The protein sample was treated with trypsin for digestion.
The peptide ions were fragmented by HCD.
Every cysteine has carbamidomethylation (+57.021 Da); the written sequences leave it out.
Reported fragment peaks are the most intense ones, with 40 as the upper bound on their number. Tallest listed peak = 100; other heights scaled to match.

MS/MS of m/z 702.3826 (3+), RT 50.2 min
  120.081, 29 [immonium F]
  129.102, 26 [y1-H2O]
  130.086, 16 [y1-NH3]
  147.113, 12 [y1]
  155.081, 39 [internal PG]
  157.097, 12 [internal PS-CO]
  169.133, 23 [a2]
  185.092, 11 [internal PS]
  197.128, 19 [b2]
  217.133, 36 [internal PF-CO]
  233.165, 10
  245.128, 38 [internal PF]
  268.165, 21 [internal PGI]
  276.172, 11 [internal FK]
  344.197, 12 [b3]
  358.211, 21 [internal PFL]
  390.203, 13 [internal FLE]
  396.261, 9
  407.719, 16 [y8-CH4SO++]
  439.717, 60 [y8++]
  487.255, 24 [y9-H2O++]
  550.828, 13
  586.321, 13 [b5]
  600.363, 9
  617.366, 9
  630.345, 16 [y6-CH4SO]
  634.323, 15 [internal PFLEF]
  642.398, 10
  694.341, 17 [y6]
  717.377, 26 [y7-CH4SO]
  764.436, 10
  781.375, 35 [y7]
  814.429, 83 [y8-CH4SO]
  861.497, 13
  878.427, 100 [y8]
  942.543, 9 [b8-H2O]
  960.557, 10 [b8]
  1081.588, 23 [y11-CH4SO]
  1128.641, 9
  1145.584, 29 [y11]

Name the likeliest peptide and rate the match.
VPFLEFKVPGIPSGM(ox)ETLK
P(correct): 99%

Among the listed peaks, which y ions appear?
y1, y6, y7, y8 and y11.

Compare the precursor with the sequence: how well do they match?
The calculated m/z equals 702.3832; accordingly, the error equals -0.9 ppm.

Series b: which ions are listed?
b2, b3, b5 and b8.